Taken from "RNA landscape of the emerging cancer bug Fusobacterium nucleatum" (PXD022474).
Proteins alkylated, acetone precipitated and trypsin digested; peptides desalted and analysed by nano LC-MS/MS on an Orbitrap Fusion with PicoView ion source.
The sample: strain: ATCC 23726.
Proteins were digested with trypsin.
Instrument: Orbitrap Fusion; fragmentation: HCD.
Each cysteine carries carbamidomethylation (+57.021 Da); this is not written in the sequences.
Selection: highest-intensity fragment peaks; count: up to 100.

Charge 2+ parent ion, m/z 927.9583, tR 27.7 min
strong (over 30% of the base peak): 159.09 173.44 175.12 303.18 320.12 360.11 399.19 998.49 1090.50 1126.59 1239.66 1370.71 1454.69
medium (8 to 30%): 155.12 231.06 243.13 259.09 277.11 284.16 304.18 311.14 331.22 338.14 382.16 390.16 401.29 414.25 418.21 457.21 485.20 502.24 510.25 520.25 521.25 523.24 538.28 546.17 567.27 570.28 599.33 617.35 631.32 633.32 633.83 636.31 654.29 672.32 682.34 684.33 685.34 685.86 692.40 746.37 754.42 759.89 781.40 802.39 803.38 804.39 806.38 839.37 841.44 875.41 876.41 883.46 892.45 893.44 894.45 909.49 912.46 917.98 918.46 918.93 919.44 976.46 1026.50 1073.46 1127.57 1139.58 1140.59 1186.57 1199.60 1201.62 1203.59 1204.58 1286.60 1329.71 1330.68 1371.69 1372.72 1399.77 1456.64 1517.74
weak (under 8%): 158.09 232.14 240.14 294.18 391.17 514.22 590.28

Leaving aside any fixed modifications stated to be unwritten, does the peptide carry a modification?
No modification to report.

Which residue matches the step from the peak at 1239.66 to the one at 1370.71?
With a residue mass of 131.04, methionine (M) matches the gap of 131.05.

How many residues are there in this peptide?
The peptide is 15 residues long.

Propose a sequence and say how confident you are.
1) SSYFMLKDEHTDLLR | confident, 99%

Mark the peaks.
175.12 -> y1; 1126.59 -> y9; 320.12 -> b3-H2O; 998.49 -> y8; 1370.71 -> y11; 1239.66 -> y10; 401.29 -> y3; 338.14 -> b3; 883.46 -> y7; 485.20 -> b4; 754.42 -> y6; 919.44 -> parent-NH3 2+; 685.86 -> y11 2+; 457.21 -> a4; 158.09 -> y1-NH3

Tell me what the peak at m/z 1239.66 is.
The m/z 1239.66 peak is y10, meaning the last 10 residues (LKDEHTDLLR), charge 1+.

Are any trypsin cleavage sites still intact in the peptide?
The number of missed sites is 1: after K7.

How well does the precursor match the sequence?
The mass error is +2.1 ppm, as the calculated m/z is 927.9564.

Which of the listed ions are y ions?
y1, y3, y6, y7, y8, y9, y10 and y11.